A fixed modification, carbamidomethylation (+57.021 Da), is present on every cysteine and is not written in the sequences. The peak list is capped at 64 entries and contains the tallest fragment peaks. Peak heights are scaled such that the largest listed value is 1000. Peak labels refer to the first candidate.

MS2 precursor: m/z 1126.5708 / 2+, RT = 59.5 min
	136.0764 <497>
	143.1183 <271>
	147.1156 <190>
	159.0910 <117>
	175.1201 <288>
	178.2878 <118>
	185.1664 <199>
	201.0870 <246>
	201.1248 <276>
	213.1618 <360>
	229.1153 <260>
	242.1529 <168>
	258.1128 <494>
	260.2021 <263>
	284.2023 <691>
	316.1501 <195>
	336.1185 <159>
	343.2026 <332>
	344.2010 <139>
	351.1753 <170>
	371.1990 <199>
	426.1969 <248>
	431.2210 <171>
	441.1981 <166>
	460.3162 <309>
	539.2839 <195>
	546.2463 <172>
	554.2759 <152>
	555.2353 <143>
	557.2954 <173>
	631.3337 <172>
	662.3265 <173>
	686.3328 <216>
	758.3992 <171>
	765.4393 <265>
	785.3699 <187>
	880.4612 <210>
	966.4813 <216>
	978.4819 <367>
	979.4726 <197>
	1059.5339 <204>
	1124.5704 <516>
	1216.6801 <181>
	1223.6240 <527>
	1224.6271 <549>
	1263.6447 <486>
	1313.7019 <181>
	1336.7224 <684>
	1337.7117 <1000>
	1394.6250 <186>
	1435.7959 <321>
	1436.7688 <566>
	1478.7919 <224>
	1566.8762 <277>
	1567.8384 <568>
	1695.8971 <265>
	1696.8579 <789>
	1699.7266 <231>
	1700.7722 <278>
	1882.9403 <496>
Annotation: 147.1156: y1 +K; 260.2021: y2 +L; 460.3162: y4 +TV; 765.4393: y7 +SAF; 880.4612: y8 +D; 1124.5704: y10 +ED; 1223.6240: y11 +V; 1336.7224: y12 +I; 1435.7959: y13 +V; 201.0870: b2 +AE; 258.1128: b3 +G; 371.1990: b4 +I; 557.2954: b6 +SV; 686.3328: b7 +E; 978.4819: y9-NH3; 554.2759: y10-NH3^2; 539.2839: b6-H2O; 343.2026: a4; 316.1501: internal SVE; 344.2010: internal MVI; 1224.6271: y11 isotope
Suggested sequence: AEGISVEMVIVEDDSAFTVLK - confident
Error: -1.0 ppm | Species: Mus musculus | Precursor neutral mass: 2251.127 Da | Stretches of unproven order: A1-E2, S5-V6, E12-D13, S15-F17, T18-V19

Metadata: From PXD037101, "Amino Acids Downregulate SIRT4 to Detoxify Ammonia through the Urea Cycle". Biological source: Mus musculus. Experimental condition: material: liver; extract: carbamyl-lysine peptide immunoenrichment. Digestion protease: trypsin. These are HCD spectra acquired on Orbitrap Fusion Lumos.